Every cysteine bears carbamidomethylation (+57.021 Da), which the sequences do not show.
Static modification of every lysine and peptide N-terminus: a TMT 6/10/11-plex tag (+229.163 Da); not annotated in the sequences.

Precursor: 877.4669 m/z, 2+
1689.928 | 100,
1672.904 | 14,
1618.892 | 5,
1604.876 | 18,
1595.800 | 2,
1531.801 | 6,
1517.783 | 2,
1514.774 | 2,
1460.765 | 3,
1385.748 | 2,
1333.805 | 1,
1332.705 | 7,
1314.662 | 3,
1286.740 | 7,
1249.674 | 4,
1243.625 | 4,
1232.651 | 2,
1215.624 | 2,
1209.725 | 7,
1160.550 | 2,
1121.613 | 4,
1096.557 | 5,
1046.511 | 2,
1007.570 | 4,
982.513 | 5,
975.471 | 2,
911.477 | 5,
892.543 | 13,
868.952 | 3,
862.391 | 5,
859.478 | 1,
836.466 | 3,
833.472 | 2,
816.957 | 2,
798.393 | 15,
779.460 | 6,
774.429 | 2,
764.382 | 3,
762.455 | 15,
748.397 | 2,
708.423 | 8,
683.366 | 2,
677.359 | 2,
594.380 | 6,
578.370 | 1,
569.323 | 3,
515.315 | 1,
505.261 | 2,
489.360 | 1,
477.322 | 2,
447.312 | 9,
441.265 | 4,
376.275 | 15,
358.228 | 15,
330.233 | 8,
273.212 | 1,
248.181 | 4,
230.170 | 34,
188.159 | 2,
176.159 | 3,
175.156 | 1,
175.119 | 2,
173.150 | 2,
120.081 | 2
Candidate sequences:
  QM[+15.9949]QNDLANFAK, near certain
Modifications: oxidation on M2
Molecular formula: C70[13C]8H126N18[15N]2O23S
Calculated mass: 1752.9234 Da
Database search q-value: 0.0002
Observed mass: 1752.919 Da
Annotation: y1 = 376.275, y2 = 447.312, y3 = 594.380, y4 = 708.423, y5 = 779.460, y6 = 892.543, y7 = 1007.570, y8 = 1121.613, y9 = 1249.674, b1 = 358.228, b2 = 505.261, b5 = 862.391, b6 = 975.471, b7 = 1046.511, b8 = 1160.550, y9-NH3 = 1232.651, y10-CH4SO = 1332.705, b2-CH4SO = 441.265, b3-CH4SO = 569.323, b4-CH4SO = 683.366, b5-CH4SO = 798.393, b6-CH4SO = 911.477, b7-CH4SO = 982.513, b8-CH4SO = 1096.557, b9-CH4SO = 1243.625, b10-CH4SO = 1314.662, a1 = 330.233, p-NH3^2+ = 868.952, Imm-F = 120.081, cleaved tag = 230.170

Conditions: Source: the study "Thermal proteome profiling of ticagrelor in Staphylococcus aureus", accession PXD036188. The sample comes from Staphylococcus aureus. Two-dimensional thermal proteome profiling (temperature and ticagrelor concentration) was used to find proteins whose stability or abundance changes when Staphylococcus aureus lysate or live cells are exposed to the antiplatelet drug ticagrelor. This was part of a study of drug combinations in Gram-positive bacteria, where ticagrelor synergised with cationic antibiotics. Sample conditions: tmt mix: ticagrelor doses and temperatures (2D thermal proteome profiling). Protease used: trypsin. Acquired on Q Exactive.